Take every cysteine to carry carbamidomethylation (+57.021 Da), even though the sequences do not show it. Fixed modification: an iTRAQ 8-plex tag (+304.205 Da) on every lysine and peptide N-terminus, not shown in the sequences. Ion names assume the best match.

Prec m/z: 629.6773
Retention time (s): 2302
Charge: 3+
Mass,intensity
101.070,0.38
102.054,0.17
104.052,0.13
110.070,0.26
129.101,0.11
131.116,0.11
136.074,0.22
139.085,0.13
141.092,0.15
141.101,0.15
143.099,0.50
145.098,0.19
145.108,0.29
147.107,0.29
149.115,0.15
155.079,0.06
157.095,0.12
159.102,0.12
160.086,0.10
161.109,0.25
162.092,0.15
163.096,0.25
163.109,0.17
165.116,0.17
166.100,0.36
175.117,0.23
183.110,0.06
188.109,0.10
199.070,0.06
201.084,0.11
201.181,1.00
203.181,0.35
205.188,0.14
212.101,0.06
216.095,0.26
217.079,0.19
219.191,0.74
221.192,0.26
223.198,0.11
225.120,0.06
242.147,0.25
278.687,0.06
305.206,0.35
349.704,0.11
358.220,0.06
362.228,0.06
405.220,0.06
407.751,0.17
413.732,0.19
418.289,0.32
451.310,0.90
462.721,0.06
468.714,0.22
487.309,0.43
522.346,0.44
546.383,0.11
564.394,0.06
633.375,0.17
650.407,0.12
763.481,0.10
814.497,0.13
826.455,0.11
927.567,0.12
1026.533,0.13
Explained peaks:
mz,ion
451.310,y1
522.346,y2
650.407,y3
418.289,b1
487.309,b2-H3PO4
1026.533,b7-H3PO4
101.070,imm Q
102.054,imm E
Peptide: LS[Phospho]PNQAELQAK
ID confidence: 99%
Chemical formula: C65[13C]14H136N21[15N]2O27P | Precursor error: -1.2 ppm | Backbone bonds with an ion: 4 of 10 | Residues the ladder does not order: S2-L8

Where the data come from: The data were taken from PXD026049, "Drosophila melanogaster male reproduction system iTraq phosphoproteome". The biological material was derived from Drosophila melanogaster. Conditions of this sample: material: male reproductive system (testis, accessory gland, ejaculatory duct, ejaculatory bulb); extract: TiO2 phosphopeptide enrichment; mixed conditions: Wolbachia wMel-infected and uninfected males, 3 replicates each. Protease: trypsin. Fragmentation: HCD; instrument: Q Exactive HF.